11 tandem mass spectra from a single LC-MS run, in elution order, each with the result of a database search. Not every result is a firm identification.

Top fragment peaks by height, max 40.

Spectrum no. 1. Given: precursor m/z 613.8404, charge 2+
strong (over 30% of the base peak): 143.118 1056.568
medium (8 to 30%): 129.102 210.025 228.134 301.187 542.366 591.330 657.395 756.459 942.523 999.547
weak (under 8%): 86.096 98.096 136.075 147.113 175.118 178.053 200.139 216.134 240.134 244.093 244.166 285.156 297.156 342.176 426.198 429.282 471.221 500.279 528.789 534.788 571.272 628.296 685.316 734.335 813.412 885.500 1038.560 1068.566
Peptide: (+57.02)-LGGGEVDLKGPK (fair)
Precursor neutral mass: 1225.666 Da
Annotated peaks: 86.10 immonium L/I; 129.10 y1-H2O; 143.12 a1; 147.11 y1; 200.14 a2; 228.13 b2; 244.09 int GGE; 244.17 y2; 285.16 b3; 301.19 y3; 342.18 b4; 429.28 y4; 471.22 b5; 500.28 y10++; 528.79 y11++; 542.37 y5; 657.40 y6; 685.32 b7; 756.46 y7; 885.50 y8; 942.52 y9; 999.55 y10; 1038.56 y11-H2O; 1056.57 y11

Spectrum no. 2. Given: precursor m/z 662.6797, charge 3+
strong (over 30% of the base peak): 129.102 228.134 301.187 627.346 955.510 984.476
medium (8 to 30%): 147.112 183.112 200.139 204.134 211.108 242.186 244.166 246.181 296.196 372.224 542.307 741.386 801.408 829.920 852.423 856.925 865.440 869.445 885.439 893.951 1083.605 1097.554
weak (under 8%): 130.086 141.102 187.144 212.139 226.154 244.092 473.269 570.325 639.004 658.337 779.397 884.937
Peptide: AKQTLENERGELANE(+57.02)VK (speculative); alternatively AKQTLENERGE(+57.02)LANEVK (speculative); alternatively AKQTLENE(+57.02)RGELANEVK (speculative)
Precursor neutral mass: 1985.017 Da
Annotated peaks (best match): 129.10 y1-H2O; 130.09 y1-NH3; 147.11 y1; 183.11 b2-NH3; 200.14 b2; 246.18 y2; 639.00 y16+++; 658.34 y11++; 779.40 y13++; 829.92 y14++; 884.94 y15-H2O++; 885.44 y15-NH3++; 893.95 y15++

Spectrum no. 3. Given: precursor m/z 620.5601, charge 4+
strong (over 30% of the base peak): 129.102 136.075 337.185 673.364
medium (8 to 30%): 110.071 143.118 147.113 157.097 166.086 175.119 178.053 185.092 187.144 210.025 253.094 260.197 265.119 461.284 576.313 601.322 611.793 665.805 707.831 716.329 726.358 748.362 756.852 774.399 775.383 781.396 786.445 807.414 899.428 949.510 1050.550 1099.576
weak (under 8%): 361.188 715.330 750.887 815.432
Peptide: (+57.02)-ATVHDNKDGTYAVTYIPDKTGR (speculative); alternatively ATVH(+57.02)DNKDGTYAVTYIPDKTGR (speculative); alternatively ATVHD(+57.02)NKDGTYAVTYIPDKTGR (speculative); alternatively ATVHDNKD(+57.02)GTYAVTYIPDKTGR (speculative)
Precursor neutral mass: 2478.211 Da
Annotated peaks (best match): 110.07 immonium H; 136.08 immonium Y; 175.12 y1; 253.09 int HD; 265.12 int TY; 337.19 y6++; 461.28 y4; 576.31 y5; 665.81 b12++; 673.36 y6; 715.33 b13++; 756.85 b14-H2O++; 786.45 y7; 949.51 y8; 1050.55 y9

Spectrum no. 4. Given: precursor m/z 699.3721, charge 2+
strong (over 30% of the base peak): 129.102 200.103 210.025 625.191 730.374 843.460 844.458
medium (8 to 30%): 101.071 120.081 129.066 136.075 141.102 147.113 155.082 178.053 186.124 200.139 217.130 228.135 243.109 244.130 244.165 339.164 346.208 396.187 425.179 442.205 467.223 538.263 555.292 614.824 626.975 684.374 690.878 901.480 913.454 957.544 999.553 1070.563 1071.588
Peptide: GAAQNIIPAS(+27.99)TGAAK (tentative); alternatively GAAQNIIPAST(+27.99)GAAK (speculative)
Precursor neutral mass: 1396.730 Da
Annotated peaks (best match): 101.07 a2; 129.07 b2; 129.10 y1-H2O; 147.11 y1; 200.10 b3; 200.14 y2-H2O; 346.21 y4; 425.18 b5-NH3; 442.21 b5; 538.26 b6-NH3; 555.29 b6; 730.37 y8; 843.46 y9

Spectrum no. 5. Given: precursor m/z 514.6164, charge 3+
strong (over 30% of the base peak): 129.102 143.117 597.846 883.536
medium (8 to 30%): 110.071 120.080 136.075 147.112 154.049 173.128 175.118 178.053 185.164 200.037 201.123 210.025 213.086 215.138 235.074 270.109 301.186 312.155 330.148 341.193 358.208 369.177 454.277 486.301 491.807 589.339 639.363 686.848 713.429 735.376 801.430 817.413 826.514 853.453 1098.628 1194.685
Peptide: ISM(+15.99)PDVGLNLK(+57.02)GPK (tentative)
Precursor neutral mass: 1540.827 Da
Annotated peaks: 129.10 y1-H2O; 147.11 y1; 173.13 a2; 201.12 b2; 301.19 y3; 312.16 int PDV; 330.15 b3-H2O; 369.18 int PDVG; 486.30 y4; 491.81 y9++; 597.85 y11++; 713.43 y6; 826.51 y7; 883.54 y8; 1194.69 y11

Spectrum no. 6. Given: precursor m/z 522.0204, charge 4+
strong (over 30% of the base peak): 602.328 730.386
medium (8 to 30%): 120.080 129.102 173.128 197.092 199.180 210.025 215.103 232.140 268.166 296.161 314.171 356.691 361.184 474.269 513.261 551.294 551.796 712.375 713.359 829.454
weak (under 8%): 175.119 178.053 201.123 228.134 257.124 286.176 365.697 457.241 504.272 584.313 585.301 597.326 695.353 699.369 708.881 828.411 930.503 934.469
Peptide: VKGDLDAAGPNLE(+57.02)GDFKGPK (speculative); alternatively VKGDLDAAGPNLEGD(+57.02)FKGPK (speculative); alternatively VKGDLDAAGPNLEGDFK(+57.02)GPK (speculative)
Precursor neutral mass: 2084.052 Da
Annotated peaks (best match): 120.08 immonium F; 129.10 y1-H2O; 268.17 b3-NH3; 365.70 y7-H2O++; 699.37 b7; 730.39 y7-H2O; 934.47 y8

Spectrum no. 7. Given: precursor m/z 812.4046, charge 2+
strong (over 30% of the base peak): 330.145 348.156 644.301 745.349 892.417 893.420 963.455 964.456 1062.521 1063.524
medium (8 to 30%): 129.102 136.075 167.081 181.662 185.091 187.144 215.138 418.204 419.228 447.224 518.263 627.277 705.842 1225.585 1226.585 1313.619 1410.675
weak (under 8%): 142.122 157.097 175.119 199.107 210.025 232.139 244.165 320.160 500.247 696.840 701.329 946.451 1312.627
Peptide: ITPSYVAFTPEGE(+57.02)R (fair)
Precursor neutral mass: 1622.795 Da
Annotated peaks: 136.08 immonium Y; 175.12 y1; 187.14 a2; 215.14 b2; 320.16 int AFT; 330.15 int PSY-H2O; 348.16 int PSY; 418.20 y3; 419.23 int VAFT; 447.22 int PSYV; 518.26 int PSYVA; 627.28 y5-NH3; 644.30 y5; 745.35 y6; 892.42 y7; 893.42 y7 iso1; 963.46 y8; 1062.52 y9; 1225.59 y10; 1312.63 y11

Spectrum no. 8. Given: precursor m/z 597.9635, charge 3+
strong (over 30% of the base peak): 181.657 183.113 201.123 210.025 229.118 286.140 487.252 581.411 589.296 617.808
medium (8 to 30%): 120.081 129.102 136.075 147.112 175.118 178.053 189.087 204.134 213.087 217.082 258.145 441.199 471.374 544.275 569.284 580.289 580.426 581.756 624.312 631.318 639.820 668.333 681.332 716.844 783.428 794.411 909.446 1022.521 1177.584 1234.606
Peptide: no peptide assigned
Precursor neutral mass: 1790.869 Da

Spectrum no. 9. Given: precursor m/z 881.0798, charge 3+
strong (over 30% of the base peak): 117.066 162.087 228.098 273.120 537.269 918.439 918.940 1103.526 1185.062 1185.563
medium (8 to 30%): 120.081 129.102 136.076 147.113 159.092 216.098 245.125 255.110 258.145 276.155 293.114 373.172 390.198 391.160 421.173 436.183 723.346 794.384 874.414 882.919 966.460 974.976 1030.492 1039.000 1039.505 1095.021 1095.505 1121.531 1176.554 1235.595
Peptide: (+57.02)-SQYEQLAEQNRKDAEAWFNEK (fair)
Precursor neutral mass: 2640.218 Da
Annotated peaks: 117.07 a1; 120.08 immonium F; 129.10 y1-H2O; 136.08 immonium Y; 147.11 y1; 159.09 immonium W; 245.13 a2; 255.11 b2-H2O; 258.15 y2-H2O; 273.12 b2; 276.16 y2; 293.11 int YE; 373.17 y3-NH3; 390.20 y3; 391.16 int FNE; 421.17 int QYE; 436.18 b3; 537.27 y4; 723.35 y5; 794.38 y6; 882.92 y14++; 918.44 y15++; 918.94 y15++ iso1; 966.46 y16-NH3++; 974.98 y16++; 1030.49 y17-NH3++; 1039.00 y17++; 1039.51 y17++ iso1; 1095.02 y18-NH3++; 1103.53 y18++; 1176.55 y19-NH3++; 1185.06 y19++; 1185.56 y19++ iso1

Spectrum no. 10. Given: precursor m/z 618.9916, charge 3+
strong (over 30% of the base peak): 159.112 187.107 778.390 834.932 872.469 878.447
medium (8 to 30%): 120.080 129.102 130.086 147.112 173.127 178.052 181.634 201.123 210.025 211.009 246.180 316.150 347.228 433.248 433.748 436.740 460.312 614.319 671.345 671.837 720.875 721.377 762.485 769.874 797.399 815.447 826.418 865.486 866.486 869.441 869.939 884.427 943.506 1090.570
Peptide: VSLDVNHFAPE(+57.02)ELTVK (tentative); alternatively VSLDVNHFAPEE(+57.02)LTVK (speculative)
Precursor neutral mass: 1853.953 Da
Annotated peaks (best match): 120.08 immonium F; 129.10 y1-H2O; 130.09 y1-NH3; 147.11 y1; 159.11 a2; 173.13 int SL-CO; 187.11 b2; 201.12 int SL; 246.18 y2; 316.15 int SLD; 347.23 y3; 436.74 y7++; 460.31 y4; 614.32 y10++; 671.35 y11++; 720.88 y12++; 721.38 y12++ iso1; 769.87 y13-NH3++; 778.39 y13++; 826.42 y14-NH3++; 834.93 y14++; 869.44 y15-H2O++; 869.94 y15-NH3++; 872.47 y7; 878.45 y15++; 943.51 y8; 1090.57 y9

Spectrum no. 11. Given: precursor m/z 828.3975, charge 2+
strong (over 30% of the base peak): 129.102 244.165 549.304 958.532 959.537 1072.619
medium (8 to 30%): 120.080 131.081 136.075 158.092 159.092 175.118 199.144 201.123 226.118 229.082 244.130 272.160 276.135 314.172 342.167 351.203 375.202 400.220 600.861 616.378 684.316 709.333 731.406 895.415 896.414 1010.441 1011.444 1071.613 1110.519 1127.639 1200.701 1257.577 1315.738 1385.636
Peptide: (+57.02)-TIQFVDWC(+57.02)PTGFK (fair)
Precursor neutral mass: 1654.780 Da
Annotated peaks: 120.08 immonium F; 129.10 y1-H2O; 131.08 a1; 159.09 immonium W; 244.17 a2; 272.16 b2; 351.20 y3; 375.20 int QFV; 400.22 b3; 549.30 y5; 709.33 y6; 895.42 y7; 1010.44 y8; 1011.44 y8 iso1

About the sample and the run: The biological material was derived from Mus musculus. Recorded for this sample: material: keratinocytes; genotype: Cre-inducible TurboID-MAP3K1 transgenic. Proteins were subjected to digestion with trypsin. The instrument in this experiment was Orbitrap Eclipse; ions were fragmented by HCD.